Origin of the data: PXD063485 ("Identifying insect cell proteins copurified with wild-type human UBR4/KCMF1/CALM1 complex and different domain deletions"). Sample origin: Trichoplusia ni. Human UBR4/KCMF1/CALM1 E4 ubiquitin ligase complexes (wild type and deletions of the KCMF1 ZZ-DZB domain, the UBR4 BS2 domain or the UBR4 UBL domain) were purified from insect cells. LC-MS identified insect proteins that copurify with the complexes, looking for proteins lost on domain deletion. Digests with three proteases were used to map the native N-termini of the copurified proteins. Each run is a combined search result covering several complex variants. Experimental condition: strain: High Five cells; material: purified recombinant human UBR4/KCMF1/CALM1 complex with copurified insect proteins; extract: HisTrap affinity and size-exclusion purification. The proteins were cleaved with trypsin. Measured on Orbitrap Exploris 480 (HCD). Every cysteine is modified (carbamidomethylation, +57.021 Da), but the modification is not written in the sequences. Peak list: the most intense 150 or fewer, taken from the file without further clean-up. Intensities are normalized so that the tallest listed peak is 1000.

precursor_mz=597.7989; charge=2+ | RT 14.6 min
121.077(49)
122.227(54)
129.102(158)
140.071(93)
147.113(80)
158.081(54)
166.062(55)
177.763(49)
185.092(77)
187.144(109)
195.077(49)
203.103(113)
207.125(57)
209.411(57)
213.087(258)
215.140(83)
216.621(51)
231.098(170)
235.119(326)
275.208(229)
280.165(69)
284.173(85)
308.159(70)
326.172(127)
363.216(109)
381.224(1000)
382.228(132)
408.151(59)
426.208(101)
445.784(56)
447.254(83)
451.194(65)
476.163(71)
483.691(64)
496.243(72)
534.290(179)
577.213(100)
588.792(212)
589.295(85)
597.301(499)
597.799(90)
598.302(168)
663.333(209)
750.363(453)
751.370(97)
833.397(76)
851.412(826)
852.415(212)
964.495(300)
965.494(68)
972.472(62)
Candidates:
1. ETITSESGDKK (prob. 99%)
PTMs: none; Chemical formula: C48H83N13O22; Error: +4.8 ppm; Intensity explained: 54%; Bonds covered: 8 of 10; Protein: Zinc finger protein on ecdysone puffs-like isoform X1 (LOC113497025, A0A7E5VVB2); Neutral mass: 1193.583 Da; Stretches of unproven order: E1-T2, G8-D9
Annotation: 851.412 is y(8), 750.363 is y(7), 964.495 is y(9), 213.087 is b(2)-H2O, 275.208 is y(2), 588.792 is p-H2O(2+), 852.415 is y(8) M+1, 663.333 is y(6), 534.290 is y(5), 231.098 is b(2), 129.102 is y(1)-H2O, 326.172 is b(3)-H2O, 203.103 is a(2), 187.144 is int TI-CO, 426.208 is y(8)(2+), 751.370 is y(7) M+1, 597.799 is p(2+), 589.295 is p-H2O(2+) M+1, 447.254 is y(4), 215.140 is int TI, 147.113 is y(1), 833.397 is y(8)-H2O, 965.494 is y(9) M+1